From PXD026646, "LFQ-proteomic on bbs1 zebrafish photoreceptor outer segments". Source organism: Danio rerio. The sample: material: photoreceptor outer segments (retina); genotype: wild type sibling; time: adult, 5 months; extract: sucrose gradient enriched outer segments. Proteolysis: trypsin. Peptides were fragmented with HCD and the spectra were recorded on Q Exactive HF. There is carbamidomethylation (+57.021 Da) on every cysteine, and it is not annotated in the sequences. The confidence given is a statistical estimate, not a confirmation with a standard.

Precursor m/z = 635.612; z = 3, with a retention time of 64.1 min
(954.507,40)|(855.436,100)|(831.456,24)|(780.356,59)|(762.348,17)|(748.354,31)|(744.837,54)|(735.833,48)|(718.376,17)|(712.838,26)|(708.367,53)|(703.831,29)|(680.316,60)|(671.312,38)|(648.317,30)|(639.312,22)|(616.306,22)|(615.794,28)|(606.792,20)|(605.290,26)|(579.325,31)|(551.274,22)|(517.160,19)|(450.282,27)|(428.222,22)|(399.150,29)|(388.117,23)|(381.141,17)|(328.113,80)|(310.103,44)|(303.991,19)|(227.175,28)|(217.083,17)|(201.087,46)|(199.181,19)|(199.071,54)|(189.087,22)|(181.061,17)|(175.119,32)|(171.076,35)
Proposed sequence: ESEAEEEM(+15.99)VFEEFKR
Conf.: 0.99
PTMs: oxidation on M8
Chemical formula: C81H121N19O32S
Calculated mass: 1903.8146 Da
Bonds covered: 12 of 14
Species: Danio rerio
Measured neutral mass: 1903.814 Da
Order not fixed by the main ion series: E1-S2, F13-K14
Assignments: y6+ = 855.436; b3-H2O+ = 328.113; y10++ = 680.316; y12++ = 780.356; y11++ = 744.837; b2-H2O+ = 199.071; y5+ = 708.367; y11-H2O++ = 735.833; internal-EA = 201.087; y7+ = 954.507; y10-H2O++ = 671.312; y1+ = 175.119; y12-CH4SO++ = 748.354; y4+ = 579.325; y10-CH4SO++ = 648.317; b4-H2O+ = 399.150; y9++ = 615.794; y3+ = 450.282; y11-CH4SO++ = 712.838; y6++ = 428.222; a2+ = 189.087; y8++ = 551.274; y9-H2O++ = 606.792; b2+ = 217.083